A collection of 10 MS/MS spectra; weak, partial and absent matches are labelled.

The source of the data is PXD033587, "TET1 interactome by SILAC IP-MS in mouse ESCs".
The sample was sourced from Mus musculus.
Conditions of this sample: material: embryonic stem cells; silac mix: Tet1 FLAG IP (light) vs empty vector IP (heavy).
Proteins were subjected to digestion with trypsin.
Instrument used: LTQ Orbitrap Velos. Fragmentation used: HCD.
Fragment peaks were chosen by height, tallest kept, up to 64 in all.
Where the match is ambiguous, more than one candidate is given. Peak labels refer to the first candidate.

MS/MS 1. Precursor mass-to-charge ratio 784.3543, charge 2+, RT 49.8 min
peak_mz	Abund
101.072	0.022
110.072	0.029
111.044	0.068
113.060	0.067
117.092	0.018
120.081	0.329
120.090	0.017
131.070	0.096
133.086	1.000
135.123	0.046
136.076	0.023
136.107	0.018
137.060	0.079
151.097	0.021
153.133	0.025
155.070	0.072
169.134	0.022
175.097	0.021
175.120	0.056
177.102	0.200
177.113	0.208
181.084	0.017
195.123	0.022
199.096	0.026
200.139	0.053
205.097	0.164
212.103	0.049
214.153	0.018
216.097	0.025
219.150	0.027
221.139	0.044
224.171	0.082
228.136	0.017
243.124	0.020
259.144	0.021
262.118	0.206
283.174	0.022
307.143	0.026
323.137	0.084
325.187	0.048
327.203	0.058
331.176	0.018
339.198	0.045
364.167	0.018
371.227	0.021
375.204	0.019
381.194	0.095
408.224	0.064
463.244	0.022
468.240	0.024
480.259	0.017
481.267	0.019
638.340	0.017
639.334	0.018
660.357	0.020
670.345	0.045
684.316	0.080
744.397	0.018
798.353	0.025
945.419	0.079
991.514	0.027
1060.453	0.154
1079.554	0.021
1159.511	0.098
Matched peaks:
- y(1), 153.13
- y(2), 224.17
- y(3), 339.20
- y(4), 468.24
- y(6), 684.32
- y(7), 798.35
- y(8), 945.42
- y(9), 1060.45
- y(10), 1159.51
- b(2), 205.10
- b(3), 262.12
- y(1)-H2O, 135.12
- y(1)-NH3, 136.11
- a(2), 177.10
- imm(F), 120.08
Peptide call: GFGFVDFNSEEDAK[Label:13C(6)]
Confidence: 0.99

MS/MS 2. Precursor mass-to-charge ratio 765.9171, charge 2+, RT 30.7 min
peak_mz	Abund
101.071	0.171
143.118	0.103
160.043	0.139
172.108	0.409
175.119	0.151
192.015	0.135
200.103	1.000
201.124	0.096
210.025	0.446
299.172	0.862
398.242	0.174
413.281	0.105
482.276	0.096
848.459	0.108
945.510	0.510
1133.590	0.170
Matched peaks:
- y(8), 848.46
- y(9), 945.51
- y(11), 1133.59
- b(2), 200.10
- b(3), 299.17
- b(4), 398.24
- a(1), 101.07
- a(2), 172.11
- VT internal, 201.12
Peptide call: [Carbamidomethyl]-AAVVTSPPPTTAPHK
Confidence: 0.40

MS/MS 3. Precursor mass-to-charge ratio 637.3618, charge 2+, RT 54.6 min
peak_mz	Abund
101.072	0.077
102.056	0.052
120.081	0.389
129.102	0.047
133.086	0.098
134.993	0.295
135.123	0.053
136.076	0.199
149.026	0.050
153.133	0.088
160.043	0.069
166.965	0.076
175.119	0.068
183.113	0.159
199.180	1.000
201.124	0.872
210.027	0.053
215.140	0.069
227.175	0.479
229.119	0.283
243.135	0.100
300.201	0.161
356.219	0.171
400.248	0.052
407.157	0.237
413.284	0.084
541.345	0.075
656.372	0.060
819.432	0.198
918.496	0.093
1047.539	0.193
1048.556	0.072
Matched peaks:
- y(1), 153.13
- y(2), 300.20
- y(3), 413.28
- y(4), 541.35
- y(5), 656.37
- y(6), 819.43
- y(7), 918.50
- y(8), 1047.54
- b(2), 227.18
- b(3), 356.22
- y(1)-H2O, 135.12
- a(2), 199.18
- EV-CO internal, 201.12
- LE-CO internal, 215.14
- EV internal, 229.12
- LE internal, 243.14
- YDQ internal, 407.16
- imm(Q), 101.07
- imm(E), 102.06
- imm(F), 120.08
- imm(Y), 136.08
Peptide call: LLEVYDQLFK[Label:13C(6)]
Confidence: 0.99

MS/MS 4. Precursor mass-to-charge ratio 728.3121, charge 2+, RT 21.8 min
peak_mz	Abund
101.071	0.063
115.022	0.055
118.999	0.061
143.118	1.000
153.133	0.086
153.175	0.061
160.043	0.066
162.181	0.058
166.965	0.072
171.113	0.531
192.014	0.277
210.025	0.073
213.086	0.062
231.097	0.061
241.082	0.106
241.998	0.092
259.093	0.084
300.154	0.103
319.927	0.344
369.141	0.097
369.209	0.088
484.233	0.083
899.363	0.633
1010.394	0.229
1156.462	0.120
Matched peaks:
- y(1), 153.13
- y(3), 369.21
- y(4), 484.23
- y(8), 899.36
- y(10), 1156.46
- b(2), 171.11
- b(3), 300.15
- y(9)-NH3, 1010.39
- a(2), 143.12
- EE-CO internal, 231.10
- EE-H2O internal, 241.08
- EE internal, 259.09
- imm(Q), 101.07
Peptide call: AVEEQGDDQDSEK[Label:13C(6)]
Confidence: 0.99

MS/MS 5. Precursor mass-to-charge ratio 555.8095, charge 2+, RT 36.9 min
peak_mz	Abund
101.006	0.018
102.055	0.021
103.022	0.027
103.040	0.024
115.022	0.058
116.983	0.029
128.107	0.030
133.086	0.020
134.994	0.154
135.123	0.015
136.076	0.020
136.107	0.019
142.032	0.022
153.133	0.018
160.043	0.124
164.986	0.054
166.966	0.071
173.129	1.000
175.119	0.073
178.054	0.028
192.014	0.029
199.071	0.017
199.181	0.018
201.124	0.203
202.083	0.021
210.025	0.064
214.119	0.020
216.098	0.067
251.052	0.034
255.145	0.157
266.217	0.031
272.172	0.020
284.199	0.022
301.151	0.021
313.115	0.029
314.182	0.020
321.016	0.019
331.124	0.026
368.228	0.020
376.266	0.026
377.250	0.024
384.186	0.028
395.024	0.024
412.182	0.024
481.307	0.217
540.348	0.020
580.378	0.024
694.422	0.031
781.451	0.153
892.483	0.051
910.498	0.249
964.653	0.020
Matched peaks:
- y(1), 153.13
- y(2), 266.22
- y(4), 481.31
- y(5), 580.38
- y(6), 694.42
- y(7), 781.45
- y(8), 910.50
- b(2), 201.12
- y(1)-H2O, 135.12
- y(1)-NH3, 136.11
- y(3)-H2O, 376.27
- y(3)-NH3, 377.25
- y(8)-H2O, 892.48
- a(2), 173.13
- SN internal, 202.08
- NV internal, 214.12
- SQ internal, 216.10
- SNV internal, 301.15
- ESN-H2O internal, 313.12
- ESN internal, 331.12
- imm(E), 102.06
Peptide call: SIESNVSQIK[Label:13C(6)]
Confidence: 0.99

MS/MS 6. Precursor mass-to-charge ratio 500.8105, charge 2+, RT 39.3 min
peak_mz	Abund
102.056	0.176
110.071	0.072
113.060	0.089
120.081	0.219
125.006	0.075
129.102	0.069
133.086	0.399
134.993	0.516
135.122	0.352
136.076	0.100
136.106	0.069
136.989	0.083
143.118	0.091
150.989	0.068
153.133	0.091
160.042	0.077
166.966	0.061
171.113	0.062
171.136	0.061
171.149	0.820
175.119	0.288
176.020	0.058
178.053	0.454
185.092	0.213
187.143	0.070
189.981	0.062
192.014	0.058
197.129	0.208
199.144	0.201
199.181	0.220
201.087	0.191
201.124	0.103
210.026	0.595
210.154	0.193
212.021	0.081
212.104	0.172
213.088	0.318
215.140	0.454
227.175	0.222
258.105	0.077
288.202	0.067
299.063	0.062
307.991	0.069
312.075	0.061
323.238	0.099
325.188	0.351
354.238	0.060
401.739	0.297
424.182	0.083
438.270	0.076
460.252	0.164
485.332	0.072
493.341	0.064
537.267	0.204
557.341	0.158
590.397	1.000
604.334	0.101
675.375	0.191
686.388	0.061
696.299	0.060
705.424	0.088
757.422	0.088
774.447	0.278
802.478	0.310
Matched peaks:
- y(1), 153.13
- y(4), 493.34
- y(5), 590.40
- y(6), 705.42
- y(7), 802.48
- y(7)²⁺, 401.74
- b(2), 199.14
- y(1)-H2O, 135.12
- y(1)-NH3, 136.11
- a(2), 171.15
- PNI internal, 325.19
- PDPN internal, 424.18
- PNII internal, 438.27
- PDPNI internal, 537.27
Peptide call: VVPDPNIIK[Label:13C(6)]
Confidence: 0.99

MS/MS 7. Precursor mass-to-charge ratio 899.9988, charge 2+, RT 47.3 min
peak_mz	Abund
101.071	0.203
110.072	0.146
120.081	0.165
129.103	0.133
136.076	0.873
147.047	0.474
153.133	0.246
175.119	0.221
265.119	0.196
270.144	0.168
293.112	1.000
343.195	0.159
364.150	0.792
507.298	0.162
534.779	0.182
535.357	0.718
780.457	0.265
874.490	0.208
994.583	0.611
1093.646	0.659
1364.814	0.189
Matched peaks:
- y(1), 153.13
- y(5), 535.36
- y(8), 780.46
- y(10), 994.58
- y(11), 1093.65
- y(14), 1364.81
- b(2), 293.11
- b(3), 364.15
- a(2), 265.12
- APT internal, 270.14
- AGTL internal, 343.20
- imm(Y), 136.08
Peptide call: YEAAGTLVTLSSAPTAIK[Label:13C(6)]
Confidence: 0.90

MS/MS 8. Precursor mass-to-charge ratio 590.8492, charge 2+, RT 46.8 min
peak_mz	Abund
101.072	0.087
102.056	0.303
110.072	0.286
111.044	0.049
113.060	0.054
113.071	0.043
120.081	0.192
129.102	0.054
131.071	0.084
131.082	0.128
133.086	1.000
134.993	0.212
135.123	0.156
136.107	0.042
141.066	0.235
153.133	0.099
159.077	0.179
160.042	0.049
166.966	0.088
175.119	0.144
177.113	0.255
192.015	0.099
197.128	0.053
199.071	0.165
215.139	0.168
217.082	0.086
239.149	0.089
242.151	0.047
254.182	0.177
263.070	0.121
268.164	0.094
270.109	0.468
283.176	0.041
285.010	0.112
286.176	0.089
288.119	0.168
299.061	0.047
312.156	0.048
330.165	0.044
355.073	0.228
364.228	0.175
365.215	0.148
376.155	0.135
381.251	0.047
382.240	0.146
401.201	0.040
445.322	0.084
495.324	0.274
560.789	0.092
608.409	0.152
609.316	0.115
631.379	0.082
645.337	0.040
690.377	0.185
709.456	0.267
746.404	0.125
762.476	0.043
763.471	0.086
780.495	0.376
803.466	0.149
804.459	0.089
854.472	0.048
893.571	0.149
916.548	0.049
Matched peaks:
- y(1), 153.13
- y(2), 254.18
- y(3), 382.24
- y(4), 495.32
- y(5), 608.41
- y(6), 709.46
- y(7), 780.50
- y(8), 893.57
- b(2), 159.08
- b(3), 288.12
- b(4), 401.20
- y(1)-H2O, 135.12
- y(1)-NH3, 136.11
- y(3)-H2O, 364.23
- y(3)-NH3, 365.22
- y(7)-H2O, 762.48
- y(7)-NH3, 763.47
- b(2)-H2O, 141.07
- b(3)-H2O, 270.11
- a(2), 131.08
- LAT-H2O internal, 268.16
- LAT internal, 286.18
- SEL-H2O internal, 312.16
- SEL internal, 330.17
- imm(Q), 101.07
- imm(E), 102.06
Peptide call: ASELATLIQTK[Label:13C(6)]
Confidence: 0.99

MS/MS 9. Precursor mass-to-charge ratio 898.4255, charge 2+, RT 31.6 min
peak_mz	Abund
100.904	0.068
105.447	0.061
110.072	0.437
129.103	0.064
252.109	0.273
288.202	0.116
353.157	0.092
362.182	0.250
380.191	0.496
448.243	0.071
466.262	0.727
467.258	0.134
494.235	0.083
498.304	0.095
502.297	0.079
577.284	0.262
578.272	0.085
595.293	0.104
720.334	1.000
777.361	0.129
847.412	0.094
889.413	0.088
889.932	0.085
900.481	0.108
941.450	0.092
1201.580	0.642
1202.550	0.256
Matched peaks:
- y(4), 466.26
- y(9), 941.45
- y(11), 1201.58
- y(14)²⁺, 777.36
- b(3), 380.19
- b(4), 494.24
- b(5), 595.29
- y(4)-H2O, 448.24
- y(5)-NH3, 578.27
- b(3)-H2O, 362.18
- precursor-H2O²⁺, 889.41
- HN internal, 252.11
- HNT internal, 353.16
- imm(H), 110.07
Peptide call: ELHNTPYGTTSEPSEK[Label:13C(6)]
Confidence: 0.90

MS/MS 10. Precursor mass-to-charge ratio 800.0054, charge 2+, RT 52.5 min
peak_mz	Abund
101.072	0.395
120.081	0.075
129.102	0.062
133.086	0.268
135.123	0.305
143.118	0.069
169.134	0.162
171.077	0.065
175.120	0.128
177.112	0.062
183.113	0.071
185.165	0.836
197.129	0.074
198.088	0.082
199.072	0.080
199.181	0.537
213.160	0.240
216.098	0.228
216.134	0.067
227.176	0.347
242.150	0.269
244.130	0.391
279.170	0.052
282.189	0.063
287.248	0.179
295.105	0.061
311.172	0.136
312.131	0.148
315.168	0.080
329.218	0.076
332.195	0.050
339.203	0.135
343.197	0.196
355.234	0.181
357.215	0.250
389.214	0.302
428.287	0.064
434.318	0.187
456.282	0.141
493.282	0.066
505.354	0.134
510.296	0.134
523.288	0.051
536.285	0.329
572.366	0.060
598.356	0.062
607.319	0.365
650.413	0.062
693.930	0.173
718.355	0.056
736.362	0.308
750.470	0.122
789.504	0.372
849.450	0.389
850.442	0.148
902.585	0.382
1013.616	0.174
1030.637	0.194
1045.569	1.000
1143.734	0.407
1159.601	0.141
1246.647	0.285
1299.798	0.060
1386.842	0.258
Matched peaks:
- y(2), 287.25
- y(3), 434.32
- y(4), 505.35
- y(7), 789.50
- y(8), 902.59
- y(9), 1030.64
- y(10), 1143.73
- y(10)²⁺, 572.37
- y(12)²⁺, 650.41
- y(13), 1386.84
- y(13)²⁺, 693.93
- y(14)²⁺, 750.47
- b(2), 213.16
- b(4), 357.22
- b(5), 456.28
- y(1)-H2O, 135.12
- y(9)-NH3, 1013.62
- b(4)-H2O, 339.20
- a(2), 185.17
- a(4), 329.22
- a(5), 428.29
- SGV internal, 244.13
- IAF internal, 332.20
- LQL internal, 355.23
- imm(Q), 101.07
- imm(F), 120.08
Peptide call: VISGVLQLGNIAFK[Label:13C(6)]K[Label:13C(6)]
Confidence: 0.99